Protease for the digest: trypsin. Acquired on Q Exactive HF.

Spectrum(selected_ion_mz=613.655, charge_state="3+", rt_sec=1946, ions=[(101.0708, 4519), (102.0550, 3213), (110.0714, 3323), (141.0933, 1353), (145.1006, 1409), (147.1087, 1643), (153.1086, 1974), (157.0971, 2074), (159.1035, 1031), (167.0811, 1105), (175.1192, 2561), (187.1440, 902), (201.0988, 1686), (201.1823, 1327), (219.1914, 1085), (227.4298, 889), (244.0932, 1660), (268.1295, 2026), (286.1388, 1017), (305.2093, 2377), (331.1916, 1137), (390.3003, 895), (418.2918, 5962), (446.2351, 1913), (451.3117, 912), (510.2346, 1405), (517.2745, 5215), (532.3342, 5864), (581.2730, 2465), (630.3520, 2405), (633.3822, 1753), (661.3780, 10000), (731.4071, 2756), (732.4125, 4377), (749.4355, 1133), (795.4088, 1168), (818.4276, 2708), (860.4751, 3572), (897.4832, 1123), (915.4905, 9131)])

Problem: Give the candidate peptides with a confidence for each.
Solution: [+304.2054]-LNEAQPSTIATSM[+15.9949]R
Posterior probability: 99%

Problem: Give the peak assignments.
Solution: 101.0708 immonium Q, 102.0550 immonium E, 175.1192 y1, 268.1295 internal-PST-H2O, 286.1388 internal-PST, 305.2093 cleaved tag, 390.3003 a1, 418.2918 b1, 446.2351 y4-CH4SO, 510.2346 y4, 517.2745 y5-CH4SO, 532.3342 b2, 581.2730 y5, 630.3520 y6-CH4SO, 633.3822 a3, 661.3780 b3, 731.4071 y7-CH4SO, 732.4125 b4, 795.4088 y7, 860.4751 b5, 915.4905 y9-CH4SO

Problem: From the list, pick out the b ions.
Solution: b1, b2, b3, b4 and b5.

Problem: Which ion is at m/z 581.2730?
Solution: m/z 581.2730 is y5: the last 5 residues (ATSMR), charge 1+.

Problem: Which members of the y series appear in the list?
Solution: y1, y4, y5 and y7.